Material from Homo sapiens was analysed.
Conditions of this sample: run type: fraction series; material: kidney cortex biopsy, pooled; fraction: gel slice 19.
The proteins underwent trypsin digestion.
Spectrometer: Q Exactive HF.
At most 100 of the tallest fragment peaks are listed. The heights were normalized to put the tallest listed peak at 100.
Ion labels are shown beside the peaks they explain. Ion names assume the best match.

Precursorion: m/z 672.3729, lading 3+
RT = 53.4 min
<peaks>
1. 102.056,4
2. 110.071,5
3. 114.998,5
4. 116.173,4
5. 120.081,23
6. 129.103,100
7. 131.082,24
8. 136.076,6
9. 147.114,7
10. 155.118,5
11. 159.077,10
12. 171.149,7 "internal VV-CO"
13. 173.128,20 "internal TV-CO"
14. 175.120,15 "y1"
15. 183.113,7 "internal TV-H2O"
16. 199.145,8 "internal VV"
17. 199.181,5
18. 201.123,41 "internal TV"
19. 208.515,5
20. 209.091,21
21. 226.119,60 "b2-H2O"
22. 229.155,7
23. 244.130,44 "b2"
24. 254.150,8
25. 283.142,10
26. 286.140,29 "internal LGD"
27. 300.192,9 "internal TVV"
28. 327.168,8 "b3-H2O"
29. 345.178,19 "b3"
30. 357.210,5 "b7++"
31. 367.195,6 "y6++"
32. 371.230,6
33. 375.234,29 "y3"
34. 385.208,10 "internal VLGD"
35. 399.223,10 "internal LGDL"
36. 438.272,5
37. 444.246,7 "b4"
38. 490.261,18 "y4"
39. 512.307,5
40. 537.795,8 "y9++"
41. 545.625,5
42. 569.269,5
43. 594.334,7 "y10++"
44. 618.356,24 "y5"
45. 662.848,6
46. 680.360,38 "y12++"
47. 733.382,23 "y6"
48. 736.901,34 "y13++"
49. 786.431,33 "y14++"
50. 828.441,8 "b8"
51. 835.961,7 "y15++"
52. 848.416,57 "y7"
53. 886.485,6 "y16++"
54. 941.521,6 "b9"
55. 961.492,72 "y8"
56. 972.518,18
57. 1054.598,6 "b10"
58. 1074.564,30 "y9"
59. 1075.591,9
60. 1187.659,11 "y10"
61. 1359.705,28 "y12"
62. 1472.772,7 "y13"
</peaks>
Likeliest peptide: DKTVVLGDLLIDDKDTVR, probability 99%
Formula: C87H151N23O31; Calculated mass: 2014.0946 Da; Matched intensity: 71%; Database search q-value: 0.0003; Protein: 5'(3')-deoxyribonucleotidase, cytosolic type (NT5C, Q8TCD5); Location: 133-150; Organism: Homo sapiens; Order not shown by the fragments: D1-K2, T16-V17